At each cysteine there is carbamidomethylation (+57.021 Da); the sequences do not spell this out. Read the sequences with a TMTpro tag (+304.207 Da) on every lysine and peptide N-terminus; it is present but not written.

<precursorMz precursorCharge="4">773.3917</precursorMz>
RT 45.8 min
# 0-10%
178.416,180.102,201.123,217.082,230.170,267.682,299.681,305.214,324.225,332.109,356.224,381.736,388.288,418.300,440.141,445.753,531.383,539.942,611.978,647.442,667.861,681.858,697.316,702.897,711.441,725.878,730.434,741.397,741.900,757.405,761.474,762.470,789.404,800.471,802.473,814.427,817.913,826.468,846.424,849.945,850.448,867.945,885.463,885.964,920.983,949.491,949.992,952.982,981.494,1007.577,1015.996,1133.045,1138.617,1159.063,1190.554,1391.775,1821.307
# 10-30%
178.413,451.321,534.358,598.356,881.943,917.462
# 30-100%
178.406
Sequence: LLTEM(+15.99)VMSHSQGGAAAGSSEDLM(+15.99)K
Reliability: 0.95
Modifications: oxidation on M5 and oxidation on M23 | Cleavages seen: 17 of 23 | Species: Homo sapiens | Neutral mass: 3089.538 Da | Stretches of unproven order: T3-E4, M5-V6, S8-H9, S10-Q11, S18-E20
Fragment ions: 267.682 = y2-CH4SO^2+, 299.681 = y2^2+, 305.214 = whole tag, 324.225 = y3-CH4SO^2+, 332.109 = internal SED, 356.224 = y3^2+, 418.300 = b1, 451.321 = y1, 531.383 = b2, 534.358 = y2-CH4SO, 598.356 = y2, 647.442 = y3-CH4SO, 681.858 = b9^2+, 711.441 = y3, 761.474 = b4, 762.470 = y4-CH4SO, 789.404 = b11^2+, 817.913 = b12^2+, 826.468 = y4, 846.424 = b13^2+, 881.943 = b14^2+, 917.462 = b15^2+, 952.982 = b16^2+, 981.494 = b17^2+, 1007.577 = b6, 1015.996 = b18-H2O^2+, 1133.045 = b20^2+, 1138.617 = b7, 1190.554 = b21^2+

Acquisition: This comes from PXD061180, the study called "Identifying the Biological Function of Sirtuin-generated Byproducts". The sample originates from Homo sapiens. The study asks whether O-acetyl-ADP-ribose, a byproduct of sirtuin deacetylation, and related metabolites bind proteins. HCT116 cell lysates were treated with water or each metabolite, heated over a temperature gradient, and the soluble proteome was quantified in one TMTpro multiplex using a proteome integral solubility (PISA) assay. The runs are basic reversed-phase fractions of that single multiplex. Recorded for this sample: strain: HCT116; material: cell lysate; extract: soluble fraction after 48-58 °C heat gradient; multiplexed treatments: water control, O-acetyl-ADP-ribose, ADP-ribose, nicotinamide, NAD, AMP (1 mM each). The sample was digested using trypsin. Note that the data were acquired on Orbitrap Fusion Lumos with HCD fragmentation.